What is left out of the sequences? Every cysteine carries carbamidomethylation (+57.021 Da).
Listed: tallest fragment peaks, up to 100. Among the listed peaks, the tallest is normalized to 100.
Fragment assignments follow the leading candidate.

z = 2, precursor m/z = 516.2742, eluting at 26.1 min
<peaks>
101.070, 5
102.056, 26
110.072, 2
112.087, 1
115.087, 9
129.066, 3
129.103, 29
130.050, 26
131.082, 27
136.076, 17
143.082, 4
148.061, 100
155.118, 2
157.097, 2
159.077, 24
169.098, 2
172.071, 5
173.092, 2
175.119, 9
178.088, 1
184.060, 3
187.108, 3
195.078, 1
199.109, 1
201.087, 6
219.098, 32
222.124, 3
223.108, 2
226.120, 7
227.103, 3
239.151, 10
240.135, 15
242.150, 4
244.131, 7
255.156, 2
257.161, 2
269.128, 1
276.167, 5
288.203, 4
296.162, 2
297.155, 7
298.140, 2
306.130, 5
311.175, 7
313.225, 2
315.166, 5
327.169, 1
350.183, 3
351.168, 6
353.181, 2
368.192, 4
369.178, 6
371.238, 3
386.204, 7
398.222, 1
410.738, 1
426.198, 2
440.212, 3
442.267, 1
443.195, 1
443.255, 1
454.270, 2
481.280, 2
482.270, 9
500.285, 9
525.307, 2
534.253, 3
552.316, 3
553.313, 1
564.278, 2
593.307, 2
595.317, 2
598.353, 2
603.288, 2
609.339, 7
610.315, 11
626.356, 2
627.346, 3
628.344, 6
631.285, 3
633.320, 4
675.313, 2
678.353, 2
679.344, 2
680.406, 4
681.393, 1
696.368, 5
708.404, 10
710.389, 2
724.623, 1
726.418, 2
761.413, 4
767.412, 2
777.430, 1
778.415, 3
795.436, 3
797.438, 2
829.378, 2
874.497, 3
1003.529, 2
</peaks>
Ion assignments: 148.061: y1+ | 219.098: y2+ | 306.130: y3+ | 257.161: b2+ | 386.204: b3+ | 627.346: b6+ | 726.418: b7+ | 130.050: y1-H2O+ | 201.087: y2-H2O+ | 239.151: b2-H2O+ | 240.135: b2-NH3+ | 368.192: b3-H2O+ | 369.178: b3-NH3+ | 481.280: b4-H2O+ | 552.316: b5-H2O+ | 609.339: b6-H2O+ | 610.315: b6-NH3+ | 708.404: b7-H2O+ | 795.436: b8-H2O+ | 398.222: b8-H2O++ | 101.070: a1+ | 129.066: int(AG) | 129.103: int(GV-CO) | 131.082: int(SA-CO) | 157.097: int(GV) | 159.077: int(SA) | 169.098: int(VS-H2O) | 187.108: int(VS) | 226.120: int(GVS-H2O) | 242.150: int(LAG) | 244.131: int(GVS) | 315.166: int(AGVS) | 442.267: int(KELA) | 102.056: imm(E)
Potential peptides:
  QKELAGVSAE (0.99)
Formula: C43H74N12O17
Theoretical neutral mass: 1030.5295 Da
Intensity explained: 66%
Cleavages seen: 6 of 9
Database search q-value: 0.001
Measured neutral mass: 1030.534 Da
Stretches of unproven order: Q1-K2, L4-G6

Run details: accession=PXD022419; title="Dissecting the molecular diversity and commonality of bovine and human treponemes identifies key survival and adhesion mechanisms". Conditions of this sample: organism: Treponema sp. T19; material: cell pellet. Protease used: trypsin. Instrument of acquisition: Q Exactive.